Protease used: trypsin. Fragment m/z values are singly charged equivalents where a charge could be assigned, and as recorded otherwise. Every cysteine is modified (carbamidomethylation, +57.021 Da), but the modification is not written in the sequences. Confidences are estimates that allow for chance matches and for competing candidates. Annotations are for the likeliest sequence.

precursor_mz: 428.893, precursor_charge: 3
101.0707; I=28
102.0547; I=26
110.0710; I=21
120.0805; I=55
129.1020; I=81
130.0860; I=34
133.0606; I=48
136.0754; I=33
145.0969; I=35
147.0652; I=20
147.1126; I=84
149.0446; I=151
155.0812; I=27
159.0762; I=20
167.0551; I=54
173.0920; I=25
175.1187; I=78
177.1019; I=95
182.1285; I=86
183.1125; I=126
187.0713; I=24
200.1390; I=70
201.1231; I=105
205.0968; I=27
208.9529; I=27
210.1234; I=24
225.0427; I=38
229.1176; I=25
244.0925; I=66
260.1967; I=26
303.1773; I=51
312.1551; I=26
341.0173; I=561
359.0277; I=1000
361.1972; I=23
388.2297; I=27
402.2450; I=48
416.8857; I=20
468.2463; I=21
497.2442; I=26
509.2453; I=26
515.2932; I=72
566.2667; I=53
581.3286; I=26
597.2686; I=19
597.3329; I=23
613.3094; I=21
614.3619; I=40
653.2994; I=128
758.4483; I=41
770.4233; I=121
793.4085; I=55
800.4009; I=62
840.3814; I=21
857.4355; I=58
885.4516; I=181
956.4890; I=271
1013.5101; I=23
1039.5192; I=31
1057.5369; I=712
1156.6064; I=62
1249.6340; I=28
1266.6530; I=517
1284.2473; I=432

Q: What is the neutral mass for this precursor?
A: 1283.657 Da, the result of (m/z minus 1.00728) times 3.

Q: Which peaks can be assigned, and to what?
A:
175.1187 y1 +R
303.1773 y3 +AG
402.2450 y4 +V
770.4233 y7 +RPD
885.4516 y8 +D
956.4890 y9 +A
1057.5369 y10 +T
1156.6064 y11 +V
1039.5192 y10-H2O
210.1234 b2-H2O
312.1551 b3-NH3
101.0707 a1
200.1390 a2

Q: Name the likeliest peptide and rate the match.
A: QVTADRPDVAGR [0.99]

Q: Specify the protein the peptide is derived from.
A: ATP-dependent zinc metalloprotease FTSH, chloroplastic (FtsH, C9DFA3), residues 13 to 24.